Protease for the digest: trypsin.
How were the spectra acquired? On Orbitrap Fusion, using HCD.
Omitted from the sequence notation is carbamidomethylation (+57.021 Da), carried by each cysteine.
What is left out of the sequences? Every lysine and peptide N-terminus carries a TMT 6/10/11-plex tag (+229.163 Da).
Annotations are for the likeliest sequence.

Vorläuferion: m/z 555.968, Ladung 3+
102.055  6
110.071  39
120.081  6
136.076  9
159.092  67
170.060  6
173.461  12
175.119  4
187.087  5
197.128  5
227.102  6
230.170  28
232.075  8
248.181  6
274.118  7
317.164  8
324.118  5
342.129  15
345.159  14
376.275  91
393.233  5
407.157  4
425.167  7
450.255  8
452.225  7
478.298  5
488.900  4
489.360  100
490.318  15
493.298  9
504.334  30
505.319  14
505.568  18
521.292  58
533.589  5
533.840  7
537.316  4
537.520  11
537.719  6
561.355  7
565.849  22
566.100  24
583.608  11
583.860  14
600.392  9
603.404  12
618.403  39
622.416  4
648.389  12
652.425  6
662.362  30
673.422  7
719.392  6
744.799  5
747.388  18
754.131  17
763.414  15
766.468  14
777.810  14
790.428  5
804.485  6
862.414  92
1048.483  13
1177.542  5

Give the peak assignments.
376.275 is y1 +K, 489.360 is y2 +L, 618.403 is y3 +E, 804.485 is y4 +W, 393.233 is b1 +Y, 450.255 is b2 +G, 521.292 is b3 +A, 747.388 is b5 +PE, 862.414 is b6 +D, 1177.542 is b8 +WE, 600.392 is y3-H2O, 493.298 is a3, 719.392 is a5, 227.102 is int(PE), 324.118 is int(PED-H2O), 342.129 is int(PED), 102.055 is Imm-E, 136.076 is Imm-Y, 159.092 is Imm-W, 230.170 is cleaved tag

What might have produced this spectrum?
YGAPEDWELK, 99%

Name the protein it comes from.
Tubulin-specific chaperone E (TBCE, Q15813), residues 425 to 434.

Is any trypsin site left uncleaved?
No missed cleavages.